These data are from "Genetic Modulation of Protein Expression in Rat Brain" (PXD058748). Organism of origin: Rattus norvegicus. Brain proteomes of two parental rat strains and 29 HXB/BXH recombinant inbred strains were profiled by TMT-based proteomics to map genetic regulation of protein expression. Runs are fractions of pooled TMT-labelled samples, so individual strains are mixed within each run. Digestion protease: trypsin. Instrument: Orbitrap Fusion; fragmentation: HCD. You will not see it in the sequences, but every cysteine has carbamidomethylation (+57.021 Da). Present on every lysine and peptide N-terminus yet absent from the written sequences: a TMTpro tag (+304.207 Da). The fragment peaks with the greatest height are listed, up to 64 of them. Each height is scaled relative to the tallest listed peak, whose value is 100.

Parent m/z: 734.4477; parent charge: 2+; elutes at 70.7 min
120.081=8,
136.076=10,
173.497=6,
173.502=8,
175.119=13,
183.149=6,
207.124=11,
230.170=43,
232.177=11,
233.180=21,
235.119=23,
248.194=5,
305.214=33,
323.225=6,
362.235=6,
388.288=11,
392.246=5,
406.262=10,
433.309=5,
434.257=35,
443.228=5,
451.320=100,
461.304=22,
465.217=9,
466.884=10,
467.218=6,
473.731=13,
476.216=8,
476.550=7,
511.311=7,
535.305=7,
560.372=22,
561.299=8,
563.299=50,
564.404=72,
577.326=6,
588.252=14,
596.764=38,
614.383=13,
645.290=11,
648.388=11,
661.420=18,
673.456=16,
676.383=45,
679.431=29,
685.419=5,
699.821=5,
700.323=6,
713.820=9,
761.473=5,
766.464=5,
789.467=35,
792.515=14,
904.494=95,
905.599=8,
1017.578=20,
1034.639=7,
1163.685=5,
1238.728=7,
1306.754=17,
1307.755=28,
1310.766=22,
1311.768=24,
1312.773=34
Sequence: EELLDIK - speculative, 30%; or EELLDLK - speculative, 30%; or EELIDLK - speculative, 30%
Mass alone cannot separate the I and L versions.
Fragment matches for the leading candidate: {"305.214": "intact tag", "406.262": "a1", "433.309": "y1-H2O", "434.257": "b1", "451.320": "y1", "535.305": "a2", "563.299": "b2", "564.404": "y2", "648.388": "a3", "661.420": "y3-H2O", "676.383": "b3", "679.431": "y3", "761.473": "a4", "789.467": "b4", "792.515": "y4", "904.494": "b5", "905.599": "y5", "1017.578": "b6", "1034.639": "y6"}